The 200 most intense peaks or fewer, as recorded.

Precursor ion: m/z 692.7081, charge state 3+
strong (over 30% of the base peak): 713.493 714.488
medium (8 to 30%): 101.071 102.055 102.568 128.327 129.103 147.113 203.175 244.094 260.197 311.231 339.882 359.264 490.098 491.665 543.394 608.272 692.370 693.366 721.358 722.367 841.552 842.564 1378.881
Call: LISM[+15.9949]M[+15.9949]IAEADQQGLLAVLK (90%)
Modified residues: oxidation on M4 and oxidation on M5; Molecular formula: C90H158N22O29S2; Calculated monoisotopic mass: 2075.1006 Da; Error: +0.9 ppm; Matched intensity: 64%; Backbone bonds with an ion: 8 of 18; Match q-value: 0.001; Protein's organism: Clostridioides difficile; Stretches of unproven order: L1-M5, A7-Q11, G13-L14, L15-A16
Fragment annotation:
713.49: y7
841.55: y8
147.11: y1
129.10: y1-H2O
543.39: y5
101.07: Imm-Q
608.27: b5
721.36: b6
244.09: DQ internal
722.37: b6 iso1
260.20: y2
359.26: y3
693.37: a6
102.06: Imm-E

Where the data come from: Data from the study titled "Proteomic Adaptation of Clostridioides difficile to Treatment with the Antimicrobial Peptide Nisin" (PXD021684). The sample originates from Clostridioides difficile 630. The sample: strain: 630Δerm; genotype: wild type; material: cells; medium: brain heart infusion; treatment: none (control, before nisin); time: 0 min; extract: membrane fraction; method: Q Exactive, top10 DDA. Proteolysis was carried out with trypsin. The fragments were produced by HCD.